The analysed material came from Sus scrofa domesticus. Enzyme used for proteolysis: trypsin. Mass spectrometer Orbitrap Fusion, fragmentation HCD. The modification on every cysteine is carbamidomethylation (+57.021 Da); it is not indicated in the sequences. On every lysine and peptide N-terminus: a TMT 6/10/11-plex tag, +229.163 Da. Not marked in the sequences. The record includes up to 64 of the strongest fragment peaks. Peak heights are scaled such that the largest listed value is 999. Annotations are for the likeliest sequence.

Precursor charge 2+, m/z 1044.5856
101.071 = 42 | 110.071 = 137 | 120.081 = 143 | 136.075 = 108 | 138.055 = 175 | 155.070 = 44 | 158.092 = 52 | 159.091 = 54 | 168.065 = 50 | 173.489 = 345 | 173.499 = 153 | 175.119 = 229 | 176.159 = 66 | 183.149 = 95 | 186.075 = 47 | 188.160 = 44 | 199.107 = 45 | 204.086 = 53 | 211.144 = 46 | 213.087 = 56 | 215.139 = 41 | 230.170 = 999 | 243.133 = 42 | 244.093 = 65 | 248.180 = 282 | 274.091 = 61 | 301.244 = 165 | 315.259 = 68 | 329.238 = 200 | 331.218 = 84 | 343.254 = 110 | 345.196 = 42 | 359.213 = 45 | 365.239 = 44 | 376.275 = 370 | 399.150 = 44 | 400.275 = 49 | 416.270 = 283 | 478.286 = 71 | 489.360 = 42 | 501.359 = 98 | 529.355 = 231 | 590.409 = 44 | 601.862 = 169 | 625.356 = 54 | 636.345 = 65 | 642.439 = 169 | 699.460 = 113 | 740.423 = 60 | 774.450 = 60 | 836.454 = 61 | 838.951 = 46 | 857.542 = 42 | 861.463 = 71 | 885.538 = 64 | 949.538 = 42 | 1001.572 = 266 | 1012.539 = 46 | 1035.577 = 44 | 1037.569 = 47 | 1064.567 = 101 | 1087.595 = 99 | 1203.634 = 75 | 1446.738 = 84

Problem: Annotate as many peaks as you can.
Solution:
  158.092 y1-NH3
  159.091 immonium W
  175.119 y1
  230.170 intact tag
  301.244 a1
  329.238 b1
  416.270 b2
  501.359 a3
  529.355 b3
  642.439 b4
  699.460 b5
  774.450 y8
  857.542 a6
  885.538 b6
  1001.572 y11
  1035.577 precursor-H2O²⁺
  1087.595 b8
  1203.634 y13
  1446.738 y15

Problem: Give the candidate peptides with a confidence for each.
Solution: VSLLGWSDGGITALTAAAR
Estimated probability: 0.99